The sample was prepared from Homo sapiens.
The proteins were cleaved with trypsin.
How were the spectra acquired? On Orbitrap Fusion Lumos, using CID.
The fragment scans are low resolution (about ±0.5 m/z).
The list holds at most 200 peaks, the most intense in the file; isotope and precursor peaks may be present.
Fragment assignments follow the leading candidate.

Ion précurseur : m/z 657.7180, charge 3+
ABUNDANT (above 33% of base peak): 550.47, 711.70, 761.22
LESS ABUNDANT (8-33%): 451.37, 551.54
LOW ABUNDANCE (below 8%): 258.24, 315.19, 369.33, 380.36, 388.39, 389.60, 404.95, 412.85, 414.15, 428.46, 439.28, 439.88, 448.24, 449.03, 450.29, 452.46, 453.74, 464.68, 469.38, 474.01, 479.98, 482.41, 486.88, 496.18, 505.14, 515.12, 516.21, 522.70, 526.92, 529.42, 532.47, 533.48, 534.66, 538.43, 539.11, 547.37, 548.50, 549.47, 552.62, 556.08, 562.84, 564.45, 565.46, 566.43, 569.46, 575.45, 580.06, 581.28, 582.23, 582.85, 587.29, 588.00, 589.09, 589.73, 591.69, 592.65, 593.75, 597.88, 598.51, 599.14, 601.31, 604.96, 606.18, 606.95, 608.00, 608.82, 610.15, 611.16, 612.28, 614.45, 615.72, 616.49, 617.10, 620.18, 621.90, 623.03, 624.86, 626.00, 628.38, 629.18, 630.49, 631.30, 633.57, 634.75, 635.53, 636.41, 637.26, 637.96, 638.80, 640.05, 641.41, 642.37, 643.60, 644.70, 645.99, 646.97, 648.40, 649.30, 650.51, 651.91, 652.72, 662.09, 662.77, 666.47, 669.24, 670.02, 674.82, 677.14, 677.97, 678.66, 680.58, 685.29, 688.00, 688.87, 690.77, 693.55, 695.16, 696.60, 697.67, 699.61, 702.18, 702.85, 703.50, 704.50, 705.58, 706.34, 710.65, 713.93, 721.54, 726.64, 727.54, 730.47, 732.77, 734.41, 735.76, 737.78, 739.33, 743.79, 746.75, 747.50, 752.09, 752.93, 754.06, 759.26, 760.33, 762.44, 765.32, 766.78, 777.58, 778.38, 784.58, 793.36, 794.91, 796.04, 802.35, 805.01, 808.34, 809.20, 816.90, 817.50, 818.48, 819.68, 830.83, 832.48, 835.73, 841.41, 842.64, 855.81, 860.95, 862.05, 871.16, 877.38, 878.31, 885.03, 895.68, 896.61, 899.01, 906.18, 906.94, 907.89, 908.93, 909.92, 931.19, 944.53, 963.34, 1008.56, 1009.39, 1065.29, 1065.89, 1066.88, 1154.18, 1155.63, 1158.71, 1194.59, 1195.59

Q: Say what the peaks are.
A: 451.37 (y1), 505.14 (b6(2+)), 550.47 (y2), 551.54 (y2 13C), 597.88 (b8(2+)), 649.30 (y3), 662.09 (b9(2+)), 711.70 (b10(2+)), 761.22 (b11(2+)), 1008.56 (b6), 1009.39 (b6 13C)

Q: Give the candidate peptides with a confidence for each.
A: [TMTpro]-FLDQSLGEQVVK[TMTpro] [secure]